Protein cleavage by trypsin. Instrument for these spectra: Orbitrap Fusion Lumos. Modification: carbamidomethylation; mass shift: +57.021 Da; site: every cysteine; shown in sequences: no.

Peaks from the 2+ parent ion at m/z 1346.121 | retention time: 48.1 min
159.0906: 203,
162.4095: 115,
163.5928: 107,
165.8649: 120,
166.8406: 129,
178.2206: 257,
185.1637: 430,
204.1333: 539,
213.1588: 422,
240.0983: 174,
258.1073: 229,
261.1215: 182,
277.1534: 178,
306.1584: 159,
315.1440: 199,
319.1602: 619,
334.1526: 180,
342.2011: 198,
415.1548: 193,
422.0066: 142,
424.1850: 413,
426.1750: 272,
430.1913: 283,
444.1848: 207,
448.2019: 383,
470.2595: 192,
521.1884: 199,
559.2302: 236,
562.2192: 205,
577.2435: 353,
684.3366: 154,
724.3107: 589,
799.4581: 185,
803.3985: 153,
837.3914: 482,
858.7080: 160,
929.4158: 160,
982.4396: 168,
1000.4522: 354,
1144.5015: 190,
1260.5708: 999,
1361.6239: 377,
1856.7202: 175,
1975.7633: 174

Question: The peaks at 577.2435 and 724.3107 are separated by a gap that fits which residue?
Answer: The gap is 147.0672, which matches phenylalanine (F), residue mass 147.0684.

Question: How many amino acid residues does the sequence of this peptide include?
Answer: The peptide is 23 residues long.

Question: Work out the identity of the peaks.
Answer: 1260.5708 y10; 319.1602 y3; 724.3107 y6; 204.1333 y2; 837.3914 y7; 185.1637 a2; 213.1588 b2; 424.1850 internal-PYY; 448.2019 y4; 1361.6239 y11; 1000.4522 y8; 577.2435 y5; 430.1913 y4-H2O; 426.1750 internal-EQW-H2O; 559.2302 y5-H2O; 258.1073 internal-EQ; 444.1848 internal-EQW; 159.0906 W immonium; 315.1440 internal-QW; 521.1884 internal-FEED; 342.2011 b3; 470.2595 b4; 261.1215 internal-PY; 334.1526 internal-WF; 277.1534 internal-YL; 240.0983 internal-EQ-H2O; 982.4396 y8-H2O; 306.1584 internal-WF-CO; 684.3366 internal-PYYLF; 803.3985 b6

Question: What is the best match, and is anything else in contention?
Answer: VIEQWFGGGQDLTPYYLFEEDGK [99%]

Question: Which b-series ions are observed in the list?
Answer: b2, b3, b4 and b6.

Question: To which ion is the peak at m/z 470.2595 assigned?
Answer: That's b4 at m/z 470.2595, in other words the first 4 residues (VIEQ), charge 1+.